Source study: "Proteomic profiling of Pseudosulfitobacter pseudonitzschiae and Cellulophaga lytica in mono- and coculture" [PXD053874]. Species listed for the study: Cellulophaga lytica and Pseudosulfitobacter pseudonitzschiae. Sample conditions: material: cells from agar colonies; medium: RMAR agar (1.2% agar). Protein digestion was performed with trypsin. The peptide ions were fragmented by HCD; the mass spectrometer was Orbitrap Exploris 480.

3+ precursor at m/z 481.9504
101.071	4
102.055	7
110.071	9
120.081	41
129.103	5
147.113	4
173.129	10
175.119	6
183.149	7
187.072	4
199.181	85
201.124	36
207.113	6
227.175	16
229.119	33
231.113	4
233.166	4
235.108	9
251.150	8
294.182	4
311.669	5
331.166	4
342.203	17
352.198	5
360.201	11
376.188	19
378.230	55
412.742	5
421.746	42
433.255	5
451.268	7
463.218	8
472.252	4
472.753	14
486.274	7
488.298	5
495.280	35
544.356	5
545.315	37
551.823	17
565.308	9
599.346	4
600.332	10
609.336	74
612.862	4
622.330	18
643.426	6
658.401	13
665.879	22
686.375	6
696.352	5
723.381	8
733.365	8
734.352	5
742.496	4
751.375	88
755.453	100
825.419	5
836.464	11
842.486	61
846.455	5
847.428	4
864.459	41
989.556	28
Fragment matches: y1 +R 175.12, y3 +GQ 360.20, y4 +K 488.30, y5 +G 545.32, y6 +I 658.40, y7 +P 755.45, y7++ 378.23, y8 +S 842.49, y8++ 421.75, y9 +F 989.56, y9++ 495.28, y10++ +L 551.82, y11++ +D 609.34, y12++ +I 665.88, b2 +II 227.18, b3 +D 342.20, y8-H2O++ 412.74, y9-H2O++ 486.27, y11-H2O++ 600.33, a2 199.18, internal ID-CO 201.12, internal FS-CO 207.11, internal ID 229.12, internal FS 235.11, internal DLF 376.19, internal DLFS 463.22, Q immonium 101.07, F immonium 120.08
Potential peptides:
- IIDLFSPIGKGQR (confidence 0.99)
Modified residues: none
Formula: C66H110N18O18
Precursor error: +3.3 ppm
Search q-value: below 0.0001
From protein: Transcription termination factor Rho (rho, F0RGE0)
Residues: 295-307
Protein's organism: Cellulophaga lytica
Residues the ladder does not order: G11-Q12